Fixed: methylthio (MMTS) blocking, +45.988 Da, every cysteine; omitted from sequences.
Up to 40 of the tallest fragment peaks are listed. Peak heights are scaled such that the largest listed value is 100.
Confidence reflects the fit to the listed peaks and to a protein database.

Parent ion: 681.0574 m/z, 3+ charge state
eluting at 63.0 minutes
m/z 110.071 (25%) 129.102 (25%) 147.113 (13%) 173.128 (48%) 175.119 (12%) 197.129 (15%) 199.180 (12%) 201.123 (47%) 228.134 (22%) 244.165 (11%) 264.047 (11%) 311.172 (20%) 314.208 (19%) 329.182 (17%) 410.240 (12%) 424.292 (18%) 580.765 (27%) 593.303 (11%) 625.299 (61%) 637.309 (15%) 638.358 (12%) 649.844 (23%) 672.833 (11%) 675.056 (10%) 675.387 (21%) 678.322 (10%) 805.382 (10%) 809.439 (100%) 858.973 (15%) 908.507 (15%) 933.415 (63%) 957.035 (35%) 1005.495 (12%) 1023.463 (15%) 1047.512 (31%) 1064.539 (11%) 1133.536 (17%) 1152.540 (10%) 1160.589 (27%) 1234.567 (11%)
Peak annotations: 175.119 [y1 +R], 809.439 [y14^2+], 858.973 [y15^2+ +V], 908.507 [y16^2+ +V], 957.035 [y17^2+ +P], 638.358 [y17^3+], 424.292 [b4], 675.056 [prec-18^3+], 675.387 [prec-17^3+], 110.071 [imm. H]
Assignment: KPVVPGHVLVCPLRPVER (0.90)
Calculated monoisotopic mass: 2040.1489 Da
Precursor error: +0.7 ppm
Cleavages seen: 5 of 17
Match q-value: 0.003
From protein: Bis(5'-adenosyl)-triphosphatase (Fhit, A0A8I6AAY9)
Taxon: Rattus norvegicus
Order not fixed by the main ion series: P5-E17

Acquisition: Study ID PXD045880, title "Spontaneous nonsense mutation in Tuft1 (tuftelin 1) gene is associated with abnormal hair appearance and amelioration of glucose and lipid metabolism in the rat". The sample was sourced from Rattus norvegicus. Liver powder solubilised in 1% SDS, reduced with TCEP, alkylated with MMTS, SP4 cleanup, Lys-C/trypsin digestion, C18 desalting; 50 cm C18 nanoLC, 120 min gradient, Orbitrap Exploris 480 DDA with FAIMS (-40/-60 V). Recorded for this sample: strain: BXH6 recombinant inbred; material: liver; genotype: Tuft1 nonsense mutant. Digestion: trypsin. Instrument: Orbitrap Exploris 480, HCD.